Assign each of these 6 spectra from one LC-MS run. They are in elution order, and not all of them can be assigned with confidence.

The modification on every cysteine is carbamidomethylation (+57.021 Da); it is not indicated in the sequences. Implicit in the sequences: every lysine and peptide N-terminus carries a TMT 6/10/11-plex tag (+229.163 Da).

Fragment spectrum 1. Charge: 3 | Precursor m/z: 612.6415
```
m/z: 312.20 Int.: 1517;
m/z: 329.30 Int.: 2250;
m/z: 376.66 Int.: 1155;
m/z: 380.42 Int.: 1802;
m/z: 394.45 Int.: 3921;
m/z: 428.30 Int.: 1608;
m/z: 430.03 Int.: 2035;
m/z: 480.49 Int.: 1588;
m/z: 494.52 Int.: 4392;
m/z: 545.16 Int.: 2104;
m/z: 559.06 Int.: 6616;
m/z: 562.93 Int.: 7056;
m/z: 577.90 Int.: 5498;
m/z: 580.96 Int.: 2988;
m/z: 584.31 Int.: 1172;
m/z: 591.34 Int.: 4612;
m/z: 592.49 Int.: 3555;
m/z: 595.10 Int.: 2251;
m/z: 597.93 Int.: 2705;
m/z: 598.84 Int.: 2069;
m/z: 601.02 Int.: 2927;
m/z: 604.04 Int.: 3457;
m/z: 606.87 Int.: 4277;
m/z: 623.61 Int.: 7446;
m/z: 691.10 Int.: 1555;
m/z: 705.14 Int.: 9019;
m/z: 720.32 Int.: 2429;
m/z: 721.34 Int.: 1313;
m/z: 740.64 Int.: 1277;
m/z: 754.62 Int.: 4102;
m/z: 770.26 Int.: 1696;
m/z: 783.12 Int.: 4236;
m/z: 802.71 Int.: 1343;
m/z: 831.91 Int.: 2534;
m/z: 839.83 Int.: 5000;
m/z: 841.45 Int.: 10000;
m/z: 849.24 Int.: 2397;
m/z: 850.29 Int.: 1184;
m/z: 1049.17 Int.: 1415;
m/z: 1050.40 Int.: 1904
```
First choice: GRGTGEAEEEYVGPR
Match confidence: 99%
Next best: none in contention
Measured neutral mass: 1834.903 Da
Fragment annotation: 705.14 is b11++; 623.61 is b10++; 559.06 is b9++; 591.34 is y5; 494.52 is b8++; 606.87 is parent-H2O+++; 783.12 is b13++; 754.62 is b12++; 394.45 is b6++; 580.96 is y10-H2O++; 720.32 is y6; 849.24 is y7; 329.30 is y3; 430.03 is b7++; 770.26 is b6-NH3; 428.30 is y4; 312.20 is y3-NH3; 721.34 is y6 isotope; 850.29 is y7 isotope; 584.31 is b4-NH3

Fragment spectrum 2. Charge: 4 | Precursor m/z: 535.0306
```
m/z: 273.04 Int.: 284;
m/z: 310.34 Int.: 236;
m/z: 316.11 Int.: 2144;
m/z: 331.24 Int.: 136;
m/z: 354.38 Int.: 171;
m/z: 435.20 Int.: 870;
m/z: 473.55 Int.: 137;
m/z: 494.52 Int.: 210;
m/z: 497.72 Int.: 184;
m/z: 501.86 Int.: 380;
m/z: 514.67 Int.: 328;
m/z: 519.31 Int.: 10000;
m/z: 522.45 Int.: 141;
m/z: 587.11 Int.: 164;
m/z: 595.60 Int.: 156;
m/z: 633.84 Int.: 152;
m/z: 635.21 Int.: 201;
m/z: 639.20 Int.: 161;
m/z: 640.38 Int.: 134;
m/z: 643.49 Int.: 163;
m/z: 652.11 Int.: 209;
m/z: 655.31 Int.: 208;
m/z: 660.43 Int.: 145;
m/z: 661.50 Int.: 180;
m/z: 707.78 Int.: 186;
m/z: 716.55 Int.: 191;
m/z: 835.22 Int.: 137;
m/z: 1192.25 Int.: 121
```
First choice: EM(ox)EAELEDERKQR
Match confidence: 99%
Next best: none in contention
Measured neutral mass: 2136.093 Da
Fragment annotation: 316.11 is y5+++; 435.20 is y8+++; 501.86 is y10+++; 655.31 is b12+++; 635.21 is b3

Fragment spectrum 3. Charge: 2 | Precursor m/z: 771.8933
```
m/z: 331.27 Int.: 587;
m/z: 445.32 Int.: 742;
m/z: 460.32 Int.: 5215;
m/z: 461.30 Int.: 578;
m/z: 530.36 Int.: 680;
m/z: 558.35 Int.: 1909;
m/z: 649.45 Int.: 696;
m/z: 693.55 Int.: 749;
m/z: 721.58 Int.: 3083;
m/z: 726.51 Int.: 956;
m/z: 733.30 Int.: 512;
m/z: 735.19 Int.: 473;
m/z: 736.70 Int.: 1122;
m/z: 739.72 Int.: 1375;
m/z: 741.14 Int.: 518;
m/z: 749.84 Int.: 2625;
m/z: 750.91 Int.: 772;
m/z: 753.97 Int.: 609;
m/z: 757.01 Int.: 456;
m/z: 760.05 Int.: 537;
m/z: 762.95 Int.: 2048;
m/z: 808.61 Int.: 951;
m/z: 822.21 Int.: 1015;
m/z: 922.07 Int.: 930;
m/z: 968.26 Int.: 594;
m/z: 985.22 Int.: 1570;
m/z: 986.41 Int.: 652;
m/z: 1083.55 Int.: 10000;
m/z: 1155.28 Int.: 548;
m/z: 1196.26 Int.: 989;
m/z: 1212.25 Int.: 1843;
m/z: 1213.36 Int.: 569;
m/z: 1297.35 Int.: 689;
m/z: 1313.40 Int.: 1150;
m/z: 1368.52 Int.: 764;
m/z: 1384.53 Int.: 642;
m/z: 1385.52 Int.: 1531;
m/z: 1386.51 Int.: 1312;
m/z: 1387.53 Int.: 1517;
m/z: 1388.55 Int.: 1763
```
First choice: TGGLYSCDITAR
Match confidence: 99%
Next best: none in contention
Measured neutral mass: 1541.772 Da
Fragment annotation: 1083.55 is b8; 460.32 is y4; 721.58 is b5; 762.95 is parent-H2O++; 558.35 is b4; 985.22 is y8; 822.21 is y7; 808.61 is b6; 1368.52 is b11; 693.55 is a5; 445.32 is b3; 530.36 is a4; 986.41 is y8 isotope; 331.27 is b1; 461.30 is y4 isotope; 735.19 is y6

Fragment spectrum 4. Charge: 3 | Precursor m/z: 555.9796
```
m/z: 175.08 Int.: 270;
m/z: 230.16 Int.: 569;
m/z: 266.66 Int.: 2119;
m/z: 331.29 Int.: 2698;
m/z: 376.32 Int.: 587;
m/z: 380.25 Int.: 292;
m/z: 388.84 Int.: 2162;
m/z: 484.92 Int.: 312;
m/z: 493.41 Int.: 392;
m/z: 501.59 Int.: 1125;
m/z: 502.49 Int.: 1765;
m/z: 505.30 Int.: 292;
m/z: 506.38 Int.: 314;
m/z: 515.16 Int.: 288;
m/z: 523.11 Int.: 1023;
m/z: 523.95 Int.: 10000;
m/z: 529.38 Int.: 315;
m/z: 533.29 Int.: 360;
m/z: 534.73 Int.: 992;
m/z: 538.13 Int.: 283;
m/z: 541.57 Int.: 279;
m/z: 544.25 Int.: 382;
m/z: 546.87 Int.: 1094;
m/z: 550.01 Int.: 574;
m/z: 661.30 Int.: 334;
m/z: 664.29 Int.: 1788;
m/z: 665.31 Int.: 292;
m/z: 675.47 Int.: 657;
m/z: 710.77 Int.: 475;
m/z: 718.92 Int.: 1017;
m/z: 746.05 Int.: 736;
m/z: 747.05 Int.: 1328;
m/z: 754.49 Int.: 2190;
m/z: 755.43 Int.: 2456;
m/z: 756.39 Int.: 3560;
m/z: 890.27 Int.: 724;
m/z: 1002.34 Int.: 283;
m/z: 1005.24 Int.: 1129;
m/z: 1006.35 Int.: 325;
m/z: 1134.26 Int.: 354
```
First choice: SSFLPEDEKR
Match confidence: 99%
Next best: none in contention
Measured neutral mass: 1664.917 Da
Fragment annotation: 331.29 is y3++; 388.84 is y4++; 266.66 is y2++; 664.29 is b4; 1005.24 is b7; 501.59 is y6++; 523.11 is a3; 890.27 is b6; 675.47 is y9++; 1134.26 is b8; 661.30 is y3; 1006.35 is b7 isotope; 665.31 is b4 isotope; 515.16 is y2-NH3; 1002.34 is y6; 175.08 is y1

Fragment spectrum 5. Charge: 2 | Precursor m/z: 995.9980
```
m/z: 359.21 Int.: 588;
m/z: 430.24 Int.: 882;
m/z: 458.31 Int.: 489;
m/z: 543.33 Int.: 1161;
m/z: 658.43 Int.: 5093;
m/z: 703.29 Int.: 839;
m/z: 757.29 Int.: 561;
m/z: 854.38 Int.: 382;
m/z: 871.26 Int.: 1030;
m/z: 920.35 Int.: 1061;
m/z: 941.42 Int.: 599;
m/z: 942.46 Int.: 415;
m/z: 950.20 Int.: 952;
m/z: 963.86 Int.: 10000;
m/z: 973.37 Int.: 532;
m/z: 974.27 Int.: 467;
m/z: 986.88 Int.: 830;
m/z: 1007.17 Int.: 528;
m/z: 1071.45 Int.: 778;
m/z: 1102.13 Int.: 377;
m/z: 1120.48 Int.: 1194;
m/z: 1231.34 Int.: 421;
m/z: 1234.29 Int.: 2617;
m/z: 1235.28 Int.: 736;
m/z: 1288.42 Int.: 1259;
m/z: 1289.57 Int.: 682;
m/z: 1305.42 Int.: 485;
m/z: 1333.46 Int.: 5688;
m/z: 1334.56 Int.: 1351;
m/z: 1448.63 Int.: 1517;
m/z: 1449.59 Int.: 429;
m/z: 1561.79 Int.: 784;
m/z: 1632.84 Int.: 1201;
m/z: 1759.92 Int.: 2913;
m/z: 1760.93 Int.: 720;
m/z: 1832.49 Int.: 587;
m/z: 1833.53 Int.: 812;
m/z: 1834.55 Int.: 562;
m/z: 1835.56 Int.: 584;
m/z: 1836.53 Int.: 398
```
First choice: EALCGCTVNVPTLDGR
Match confidence: 50%
Next best: EALCGCSINVPTLDGR (40%)
Different peptides fit this precursor.
Measured neutral mass: 1989.981 Da
Fragment annotation, taking the likeliest candidate: 1333.46 is b10; 658.43 is y6; 1759.92 is b14; 1234.29 is b9; 1448.63 is y13; 1334.56 is b10 isotope; 1288.42 is y12; 1632.84 is y15; 1120.48 is b8; 543.33 is b3; 920.35 is b6; 871.26 is y8; 430.24 is b2; 703.29 is b4; 986.88 is parent-H2O++; 1561.79 is y14; 1071.45 is y10; 1235.28 is b9 isotope; 1760.93 is b14 isotope; 1289.57 is y12 isotope; 359.21 is b1; 757.29 is y7; 1449.59 is y13 isotope; 854.38 is y8-NH3

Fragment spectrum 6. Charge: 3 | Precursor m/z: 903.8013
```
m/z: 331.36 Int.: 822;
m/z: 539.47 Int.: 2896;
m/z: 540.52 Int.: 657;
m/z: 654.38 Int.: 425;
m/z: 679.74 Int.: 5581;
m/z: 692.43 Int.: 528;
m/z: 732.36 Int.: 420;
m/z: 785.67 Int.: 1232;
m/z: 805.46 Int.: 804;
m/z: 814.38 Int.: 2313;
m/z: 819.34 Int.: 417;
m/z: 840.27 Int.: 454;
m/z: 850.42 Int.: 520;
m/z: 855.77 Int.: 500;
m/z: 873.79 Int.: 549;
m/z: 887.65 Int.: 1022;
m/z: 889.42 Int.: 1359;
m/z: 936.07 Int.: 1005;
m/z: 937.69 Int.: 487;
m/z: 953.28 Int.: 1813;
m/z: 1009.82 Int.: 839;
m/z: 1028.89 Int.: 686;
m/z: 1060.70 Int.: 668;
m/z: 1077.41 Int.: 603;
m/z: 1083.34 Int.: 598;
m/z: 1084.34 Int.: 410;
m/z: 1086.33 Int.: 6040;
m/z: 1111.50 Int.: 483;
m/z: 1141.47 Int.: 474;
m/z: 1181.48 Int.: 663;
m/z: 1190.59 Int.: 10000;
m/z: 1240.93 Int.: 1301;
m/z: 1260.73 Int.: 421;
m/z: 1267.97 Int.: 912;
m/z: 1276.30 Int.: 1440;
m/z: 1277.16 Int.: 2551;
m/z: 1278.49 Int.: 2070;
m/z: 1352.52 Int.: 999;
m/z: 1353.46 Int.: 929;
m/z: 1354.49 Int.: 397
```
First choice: TPYTIMFGPDKCGEDYK
Match confidence: 99%
Next best: none in contention
Measured neutral mass: 2708.382 Da
Fragment annotation: 1190.59 is y16++; 1086.33 is b15++; 679.74 is y7++; 539.47 is y2; 814.38 is y10++; 953.28 is y12++; 785.67 is y9++; 887.65 is y11++; 1352.52 is b10; 1353.46 is b10 isotope; 1009.82 is y13++; 331.36 is b1; 805.46 is b5; 1028.89 is b14++; 540.52 is y2 isotope; 692.43 is b4; 855.77 is b11++; 1141.47 is y15++; 840.27 is y5; 654.38 is y3

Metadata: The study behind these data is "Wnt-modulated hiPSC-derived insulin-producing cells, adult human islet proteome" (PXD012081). Taxon: Homo sapiens. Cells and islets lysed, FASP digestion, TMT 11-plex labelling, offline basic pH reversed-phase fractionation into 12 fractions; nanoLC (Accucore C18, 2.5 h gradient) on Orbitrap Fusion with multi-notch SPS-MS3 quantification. Conditions of this sample: run type: fraction series; material: hiPSC-derived pancreatic endocrine cells and adult pancreatic islets (mixed in TMT pool); extract: basic pH reversed-phase peptide fraction. The proteins were cleaved with trypsin. Spectra were recorded on Orbitrap Fusion using CID fragmentation. Fragment m/z values are accurate only to about 0.5.